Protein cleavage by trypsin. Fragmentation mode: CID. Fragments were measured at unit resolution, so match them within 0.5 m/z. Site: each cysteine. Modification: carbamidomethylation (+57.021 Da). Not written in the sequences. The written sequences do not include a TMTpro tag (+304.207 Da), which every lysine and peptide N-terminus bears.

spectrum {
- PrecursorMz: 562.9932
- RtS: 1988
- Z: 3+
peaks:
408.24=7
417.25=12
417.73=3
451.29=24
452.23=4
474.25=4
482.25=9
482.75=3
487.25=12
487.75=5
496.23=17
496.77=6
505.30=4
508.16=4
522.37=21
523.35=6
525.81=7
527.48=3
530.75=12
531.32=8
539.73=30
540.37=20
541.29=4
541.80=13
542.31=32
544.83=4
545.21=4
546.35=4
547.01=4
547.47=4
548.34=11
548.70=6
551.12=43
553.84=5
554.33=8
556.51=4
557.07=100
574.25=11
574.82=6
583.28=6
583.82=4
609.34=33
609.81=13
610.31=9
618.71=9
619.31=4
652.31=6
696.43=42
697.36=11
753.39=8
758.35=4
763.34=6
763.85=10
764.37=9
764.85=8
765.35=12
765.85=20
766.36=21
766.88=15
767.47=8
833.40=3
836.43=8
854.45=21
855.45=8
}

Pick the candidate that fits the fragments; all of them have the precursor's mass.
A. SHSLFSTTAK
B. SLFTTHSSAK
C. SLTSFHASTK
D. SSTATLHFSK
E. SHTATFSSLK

Pick B, SLFTTHSSAK. The number of matched b and y ions is 5 for A, 14 for B, 4 for C, 4 for D and 2 for E.

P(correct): 0.99
Ions assigned: 451.29 = y(1); 522.37 = y(2); 609.34 = y(3); 696.43 = y(4); 833.40 = y(5); 417.25 = y(5)^2; 652.31 = b(3); 753.39 = b(4); 854.45 = b(5); 496.23 = b(6)^2; 539.73 = b(7)^2; 836.43 = b(5)-H2O; 530.75 = b(7)-H2O^2; 574.25 = b(8)-H2O^2; 609.81 = b(9)-H2O^2; 487.25 = b(6)-H2O^2 or b(2)-H2O; 557.07 = precursor-H2O^3; 452.23 = y(1)+i; 523.35 = y(2)+i; 697.36 = y(4)+i; 855.45 = b(5)+i